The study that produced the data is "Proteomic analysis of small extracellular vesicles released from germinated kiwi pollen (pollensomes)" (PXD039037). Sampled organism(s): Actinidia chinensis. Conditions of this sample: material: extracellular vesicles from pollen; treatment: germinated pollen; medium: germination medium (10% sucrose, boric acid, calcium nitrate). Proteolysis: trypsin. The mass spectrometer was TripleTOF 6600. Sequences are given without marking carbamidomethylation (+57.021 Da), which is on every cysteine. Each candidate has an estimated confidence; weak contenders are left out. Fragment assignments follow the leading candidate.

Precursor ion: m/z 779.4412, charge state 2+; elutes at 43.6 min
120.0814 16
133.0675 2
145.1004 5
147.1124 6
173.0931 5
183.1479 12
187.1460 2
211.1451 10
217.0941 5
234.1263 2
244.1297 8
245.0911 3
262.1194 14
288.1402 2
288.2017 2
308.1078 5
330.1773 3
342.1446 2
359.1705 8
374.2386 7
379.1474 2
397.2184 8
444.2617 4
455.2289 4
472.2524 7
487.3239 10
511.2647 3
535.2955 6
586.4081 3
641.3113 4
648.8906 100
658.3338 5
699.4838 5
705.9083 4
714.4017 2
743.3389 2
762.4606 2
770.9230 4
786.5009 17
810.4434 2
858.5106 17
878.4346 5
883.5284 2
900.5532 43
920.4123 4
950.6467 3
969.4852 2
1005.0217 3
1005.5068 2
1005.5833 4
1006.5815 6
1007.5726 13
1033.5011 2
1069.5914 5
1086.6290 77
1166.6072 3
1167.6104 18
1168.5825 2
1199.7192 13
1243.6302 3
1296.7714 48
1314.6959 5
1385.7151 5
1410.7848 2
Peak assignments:
ion	m/z
y1	147.11
y4	374.24
y5	487.32
y7	699.48
y8	786.50
y9	900.55
y10	1086.63
y11	1199.72
y12	1296.77
y12^2	648.89
y13	1410.78
y13^2	705.91
b2	262.12
b3	359.17
b4	472.25
b5	658.33
y9-17	883.53
y10-17	1069.59
y10-17^2	535.30
b2-17	245.09
b3-17	342.14
b4-17	455.23
b5-17	641.31
b10-17	1167.61
a2	234.13
a4	444.26
precursor-17^2	770.92
int(PL-28)	183.15
int(PL)	211.15
int(NPLW)	511.26
imm. F	120.08
Top candidate: FNPLWNSLVLGGIK
Estimated confidence: very high, 99%
Other possibilities: none in contention
Formula: C75H116N18O18
Precursor mass error: -2.3 ppm
Explained intensity: 76%
Backbone bonds with an ion: 10 of 13
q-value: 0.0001
Order not shown by the fragments: L8-V9, G11-I13